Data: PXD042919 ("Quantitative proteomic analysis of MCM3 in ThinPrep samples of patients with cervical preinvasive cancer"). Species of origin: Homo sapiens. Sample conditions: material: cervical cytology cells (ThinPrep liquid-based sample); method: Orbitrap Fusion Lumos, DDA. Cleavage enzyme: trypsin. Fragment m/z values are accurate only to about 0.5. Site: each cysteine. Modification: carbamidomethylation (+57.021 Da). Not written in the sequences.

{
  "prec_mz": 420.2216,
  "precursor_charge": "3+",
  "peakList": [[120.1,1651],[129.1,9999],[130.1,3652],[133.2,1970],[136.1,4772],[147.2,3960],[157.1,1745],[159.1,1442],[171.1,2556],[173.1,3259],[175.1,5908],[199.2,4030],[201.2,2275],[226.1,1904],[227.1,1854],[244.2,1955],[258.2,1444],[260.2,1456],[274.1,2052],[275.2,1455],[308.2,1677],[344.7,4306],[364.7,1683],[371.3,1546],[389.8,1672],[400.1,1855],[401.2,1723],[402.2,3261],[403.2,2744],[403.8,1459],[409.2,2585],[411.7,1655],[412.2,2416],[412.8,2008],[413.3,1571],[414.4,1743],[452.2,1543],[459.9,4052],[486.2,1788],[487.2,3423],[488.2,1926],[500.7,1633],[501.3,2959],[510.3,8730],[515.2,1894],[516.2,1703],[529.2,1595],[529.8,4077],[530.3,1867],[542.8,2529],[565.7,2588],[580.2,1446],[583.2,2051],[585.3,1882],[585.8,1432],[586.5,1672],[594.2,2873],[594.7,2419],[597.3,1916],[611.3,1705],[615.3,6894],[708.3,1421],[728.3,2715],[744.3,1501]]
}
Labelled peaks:
y1-H2O 157.1
a2 159.1
y1 175.1
b3 258.2
b6++ 308.2
b7++ 364.7
b8++ 400.1
prec-H2O+++ 414.4
b5 or y9++ 501.3
b11++ 542.8
b6-H2O 597.3
b6 615.3
b7 728.3
Best match: EGASRNLASTPR
ID confidence: moderate, 70%
Other contenders: GLLSCLPDVER (very low, 10%)
Observed mass: 1257.643 Da